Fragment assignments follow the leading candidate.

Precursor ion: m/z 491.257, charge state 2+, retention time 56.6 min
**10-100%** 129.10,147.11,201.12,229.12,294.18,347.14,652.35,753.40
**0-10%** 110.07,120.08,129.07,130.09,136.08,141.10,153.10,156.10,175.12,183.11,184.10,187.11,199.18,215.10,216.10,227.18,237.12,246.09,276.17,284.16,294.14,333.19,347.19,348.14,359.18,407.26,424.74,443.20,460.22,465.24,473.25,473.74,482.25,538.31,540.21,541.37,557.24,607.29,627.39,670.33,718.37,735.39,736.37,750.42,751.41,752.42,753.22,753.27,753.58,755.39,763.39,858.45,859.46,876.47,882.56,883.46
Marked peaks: 147.11 is y1+ +K; 294.18 is y2+ +F; 407.26 is y3+ +L; 538.31 is y4+ +M; 652.35 is y5+ +N; 753.40 is y6+ +T; 229.12 is b2+ +DL; 129.10 is y1-H2O+; 130.09 is y1-NH3+; 276.17 is y2-H2O+; 736.37 is y6-NH3+; 424.74 is y7-H2O++; 557.24 is b5-H2O+; 670.33 is b6-H2O+; 201.12 is a2+; 482.25 is prec-H2O++; 216.10 is TN internal; 246.09 is NM internal; 347.14 is TNM internal; 359.18 is NML internal; 460.22 is LTNM internal; 120.08 is Imm-F
Top hit: DLTNMLFK
Confidence: secure, 99%
Monoisotopic mass: 980.5001 Da | Intensity explained: 79% | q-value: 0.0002

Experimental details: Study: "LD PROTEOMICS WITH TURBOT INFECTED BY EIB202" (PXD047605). Species: Scophthalmus maximus. The sample: material: liver lipid droplets; time: 48 hours post-injection; treatment: PBS injection (control). The proteins had been digested by trypsin. Note that the data were acquired on Q Exactive HF with HCD fragmentation.